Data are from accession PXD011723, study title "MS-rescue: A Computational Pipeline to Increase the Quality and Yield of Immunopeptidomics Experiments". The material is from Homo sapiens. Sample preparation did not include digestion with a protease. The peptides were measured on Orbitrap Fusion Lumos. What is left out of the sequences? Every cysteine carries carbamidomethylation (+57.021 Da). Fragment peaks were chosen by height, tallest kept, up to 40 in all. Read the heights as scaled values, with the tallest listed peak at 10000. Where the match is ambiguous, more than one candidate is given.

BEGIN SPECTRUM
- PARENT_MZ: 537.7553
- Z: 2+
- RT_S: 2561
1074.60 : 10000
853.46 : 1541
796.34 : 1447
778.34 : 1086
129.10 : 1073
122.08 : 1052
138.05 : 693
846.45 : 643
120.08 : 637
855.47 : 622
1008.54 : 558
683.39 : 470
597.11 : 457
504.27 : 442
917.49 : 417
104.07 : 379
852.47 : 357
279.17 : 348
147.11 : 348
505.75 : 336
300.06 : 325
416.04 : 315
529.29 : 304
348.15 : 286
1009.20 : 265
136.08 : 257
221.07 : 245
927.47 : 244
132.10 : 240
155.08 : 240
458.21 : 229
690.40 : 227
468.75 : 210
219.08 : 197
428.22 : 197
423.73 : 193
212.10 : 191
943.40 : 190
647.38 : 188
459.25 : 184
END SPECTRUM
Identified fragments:
| m/z | ion |
|---|---|
| 132.10 | y1 +L |
| 279.17 | y2 +F |
| 927.47 | y8 |
| 348.15 | b6++ |
| 796.34 | b7 +T |
| 943.40 | b8 +F |
| 778.34 | b7-H2O |
| 505.75 | precursor-CH4SO++ |
| 120.08 | imm. F |
Candidates, best first:
#1 M[Oxidation]PANHQTFL (high)
Mods: oxidation on M1
Monoisotopic mass: 1073.4964 Da
Share of listed intensity explained: 17%
Bond coverage: 4 of 8
From protein: Atos homolog protein A (ATOSA, Q32MH5)
Protein positions: 981-989
Observed mass: 1073.496 Da